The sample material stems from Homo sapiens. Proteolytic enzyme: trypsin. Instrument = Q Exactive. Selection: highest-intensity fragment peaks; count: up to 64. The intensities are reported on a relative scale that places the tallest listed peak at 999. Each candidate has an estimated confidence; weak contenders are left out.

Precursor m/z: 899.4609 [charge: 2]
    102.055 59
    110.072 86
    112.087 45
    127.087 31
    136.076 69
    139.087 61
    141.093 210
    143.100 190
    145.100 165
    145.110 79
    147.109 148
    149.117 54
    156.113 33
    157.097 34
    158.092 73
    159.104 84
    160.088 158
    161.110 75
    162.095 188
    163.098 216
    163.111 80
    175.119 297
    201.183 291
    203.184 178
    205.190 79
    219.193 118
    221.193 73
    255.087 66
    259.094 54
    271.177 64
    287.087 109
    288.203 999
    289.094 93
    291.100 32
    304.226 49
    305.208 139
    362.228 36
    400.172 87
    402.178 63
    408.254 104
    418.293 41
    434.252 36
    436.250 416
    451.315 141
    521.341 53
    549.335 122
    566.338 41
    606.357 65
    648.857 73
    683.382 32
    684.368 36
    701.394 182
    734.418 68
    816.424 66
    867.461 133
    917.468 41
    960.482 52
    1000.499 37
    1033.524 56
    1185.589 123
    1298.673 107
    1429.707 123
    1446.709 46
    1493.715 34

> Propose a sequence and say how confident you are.
[iTRAQ8plex]-MLGQM[Oxidation]TDQVADLR, probability 99%

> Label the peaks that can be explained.
288.20 = y2, 436.25 = b1, 175.12 = y1, 701.39 = y6, 867.46 = precursor-CH4SO 2+, 1185.59 = y11-CH4SO, 549.34 = b2, 1298.67 = y12-CH4SO, 408.25 = a1, 158.09 = y1-NH3, 734.42 = b4, 816.42 = y7, 606.36 = b3, 271.18 = y2-NH3, 1033.52 = b7-CH4SO, 521.34 = a2, 112.09 = R-NH3 immonium, 917.47 = y8, 1000.50 = y9-CH4SO, 684.37 = y6-NH3, 683.38 = y6-H2O

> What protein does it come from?
Vinculin (VCL, P18206), residues 327 to 339.

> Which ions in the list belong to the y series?
y1, y2, y6, y7 and y8.

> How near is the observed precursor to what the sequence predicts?
The error is +0.3 ppm relative to the theoretical m/z of 899.4607.